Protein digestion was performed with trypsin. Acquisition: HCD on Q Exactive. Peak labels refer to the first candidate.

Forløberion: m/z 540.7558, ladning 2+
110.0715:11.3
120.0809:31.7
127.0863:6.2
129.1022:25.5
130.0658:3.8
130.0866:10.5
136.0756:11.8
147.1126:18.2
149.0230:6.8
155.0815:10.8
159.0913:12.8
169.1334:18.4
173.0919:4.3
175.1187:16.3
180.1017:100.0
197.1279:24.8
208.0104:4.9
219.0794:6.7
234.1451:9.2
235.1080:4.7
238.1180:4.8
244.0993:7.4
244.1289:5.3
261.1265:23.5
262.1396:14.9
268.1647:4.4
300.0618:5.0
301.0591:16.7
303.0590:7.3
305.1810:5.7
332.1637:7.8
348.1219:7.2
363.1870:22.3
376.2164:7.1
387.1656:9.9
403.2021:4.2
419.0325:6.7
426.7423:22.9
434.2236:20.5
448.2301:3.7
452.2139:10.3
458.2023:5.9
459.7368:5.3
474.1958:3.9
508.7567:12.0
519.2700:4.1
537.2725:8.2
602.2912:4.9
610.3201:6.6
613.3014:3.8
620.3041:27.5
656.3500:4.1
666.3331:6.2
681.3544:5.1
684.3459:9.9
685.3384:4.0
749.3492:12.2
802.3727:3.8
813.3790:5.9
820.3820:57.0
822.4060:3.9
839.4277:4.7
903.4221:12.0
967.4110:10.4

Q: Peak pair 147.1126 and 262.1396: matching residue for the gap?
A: Observed 115.0270, residue mass 115.0269, matched to aspartate (D).

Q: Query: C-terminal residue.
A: K, lysine.

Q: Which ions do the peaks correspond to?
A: 147.1126 = y1 | 262.1396 = y2 | 363.1870 = y3 | 434.2236 = y4 | 620.3041 = y5 | 749.3492 = y6 | 820.3820 = y7 | 967.4110 = y8 | 261.1265 = b2 | 332.1637 = b3 | 129.1022 = y1-H2O | 130.0866 = y1-NH3 | 244.1289 = y2-H2O | 602.2912 = y5-H2O | 802.3727 = y7-H2O | 903.4221 = y8-CH4SO | 197.1279 = b2-CH4SO | 268.1647 = b3-CH4SO | 508.7567 = precursor-CH4SO(2+) | 348.1219 = int(M[Oxidation]AE) | 387.1656 = int(AEW) | 458.2023 = int(AEWA) | 474.1958 = int(WATD) | 159.0913 = immonium W

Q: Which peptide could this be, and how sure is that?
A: LM[Oxidation]AEWATDK 99%